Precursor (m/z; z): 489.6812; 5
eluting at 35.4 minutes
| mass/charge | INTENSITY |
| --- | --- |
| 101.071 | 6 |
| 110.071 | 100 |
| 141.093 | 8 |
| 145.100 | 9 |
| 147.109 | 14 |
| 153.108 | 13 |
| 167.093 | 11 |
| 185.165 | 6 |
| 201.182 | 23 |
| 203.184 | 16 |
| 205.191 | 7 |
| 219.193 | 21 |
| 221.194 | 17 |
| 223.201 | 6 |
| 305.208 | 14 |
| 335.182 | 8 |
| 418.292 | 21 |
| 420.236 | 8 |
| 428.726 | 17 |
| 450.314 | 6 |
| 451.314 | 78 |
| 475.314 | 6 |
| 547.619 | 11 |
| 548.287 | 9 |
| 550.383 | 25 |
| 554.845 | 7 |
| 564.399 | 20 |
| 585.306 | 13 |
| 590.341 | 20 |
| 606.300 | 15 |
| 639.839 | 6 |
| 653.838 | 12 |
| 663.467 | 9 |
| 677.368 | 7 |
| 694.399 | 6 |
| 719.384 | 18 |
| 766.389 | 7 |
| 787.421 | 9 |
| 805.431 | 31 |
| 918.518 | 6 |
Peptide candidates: {"[iTRAQ8plex]-DGELHIAEHPAGHLVLK[iTRAQ8plex]": "99%"}
Modifications: an iTRAQ 8-plex tag on the N-terminus and an iTRAQ 8-plex tag on K17; Formula: C96[13C]14H178N30[15N]2O30; Theoretical neutral mass: 2443.3797 Da; Observed mass: 2443.370 Da; Order taken from the database: G2-E3, I6-E8, P10-G12, H13-L14
Assignments: immonium H at 110.071; y5³⁺ at 305.208; b1 at 420.236; b5²⁺ at 428.726; y1 at 451.314; y2 at 564.399; b8²⁺ at 585.306; b3 at 606.300; b9²⁺ at 653.838; y3 at 663.467; y10-NH3²⁺ at 694.399; b4 at 719.384; b12²⁺ at 766.389

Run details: This sample is of Capra hircus origin. Recorded for this sample: strain: Anhui white goat; material: ovary; itraq mix: prepubertal and pubertal ovaries. Proteins were subjected to digestion with trypsin. Recorded on Q Exactive HF.